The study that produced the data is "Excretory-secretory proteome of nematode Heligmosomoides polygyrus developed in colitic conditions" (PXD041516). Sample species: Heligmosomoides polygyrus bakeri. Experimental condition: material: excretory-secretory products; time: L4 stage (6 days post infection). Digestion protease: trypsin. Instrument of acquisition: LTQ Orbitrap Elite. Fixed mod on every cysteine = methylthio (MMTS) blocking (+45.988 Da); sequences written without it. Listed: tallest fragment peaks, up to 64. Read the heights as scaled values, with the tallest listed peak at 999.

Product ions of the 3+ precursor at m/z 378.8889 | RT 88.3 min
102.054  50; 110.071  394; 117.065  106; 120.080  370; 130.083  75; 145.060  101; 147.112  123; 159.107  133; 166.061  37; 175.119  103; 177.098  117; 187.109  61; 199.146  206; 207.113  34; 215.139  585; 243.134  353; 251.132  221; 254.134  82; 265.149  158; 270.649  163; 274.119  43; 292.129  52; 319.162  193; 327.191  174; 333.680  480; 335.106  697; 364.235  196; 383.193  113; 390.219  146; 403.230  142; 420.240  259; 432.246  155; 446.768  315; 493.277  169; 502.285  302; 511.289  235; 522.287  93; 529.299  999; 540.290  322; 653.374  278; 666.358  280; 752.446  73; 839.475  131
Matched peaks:
* 147.112 = y1
* 319.162 = y3
* 432.246 = y4
* 529.299 = y5
* 666.358 = y6
* 333.680 = y6^2
* 390.219 = y7^2
* 446.768 = y8^2
* 511.289 = y9^2
* 243.134 = b2
* 502.285 = y9-H2O^2
* 215.139 = a2
* 364.235 = int(LLH)
* 383.193 = int(PLGD)
* 493.277 = int(ELLH)
* 102.054 = immonium E
* 110.071 = immonium H
Best match: LELLHPLGDK
Estimated confidence: very strong
Close rivals: none found
Mods: none | Mass error: +0.4 ppm | Bond coverage: 8 of 9 | Source protein: Methylmalonyl-CoA epimerase, mitochondrial (HPBE_LOCUS1601, A0A183F608) | Location: 79-88 | Species: Heligmosomoides polygyrus